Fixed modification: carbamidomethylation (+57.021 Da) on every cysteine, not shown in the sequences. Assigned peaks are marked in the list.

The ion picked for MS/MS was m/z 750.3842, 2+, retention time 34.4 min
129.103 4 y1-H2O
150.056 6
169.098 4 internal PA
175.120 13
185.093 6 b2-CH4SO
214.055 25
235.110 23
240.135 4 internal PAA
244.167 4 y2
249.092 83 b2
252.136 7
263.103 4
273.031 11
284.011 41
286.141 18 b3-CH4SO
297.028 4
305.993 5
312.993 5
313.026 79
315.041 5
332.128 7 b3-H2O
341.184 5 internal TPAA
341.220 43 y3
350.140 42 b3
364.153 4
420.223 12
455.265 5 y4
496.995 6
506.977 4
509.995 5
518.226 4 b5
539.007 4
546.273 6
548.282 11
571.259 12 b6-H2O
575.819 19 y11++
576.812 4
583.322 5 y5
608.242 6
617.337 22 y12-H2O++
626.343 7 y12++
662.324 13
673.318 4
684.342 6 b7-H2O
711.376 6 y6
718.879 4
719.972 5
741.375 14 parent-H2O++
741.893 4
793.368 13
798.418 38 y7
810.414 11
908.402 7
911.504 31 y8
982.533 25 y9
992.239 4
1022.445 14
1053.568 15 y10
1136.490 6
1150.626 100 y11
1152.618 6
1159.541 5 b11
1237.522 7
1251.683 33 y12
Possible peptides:
* TM[Oxidation]TPAAISQQNPPK, 0.99
Mods: oxidation on M2
Molecular formula: C63H106N18O22S
Calculated monoisotopic mass: 1498.7450 Da
Explained intensity: 60%
Bond coverage: 11 of 13
Organism: Homo sapiens
Neutral mass: 1498.754 Da

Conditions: The biological material was derived from Homo sapiens. Fragmentation type: HCD.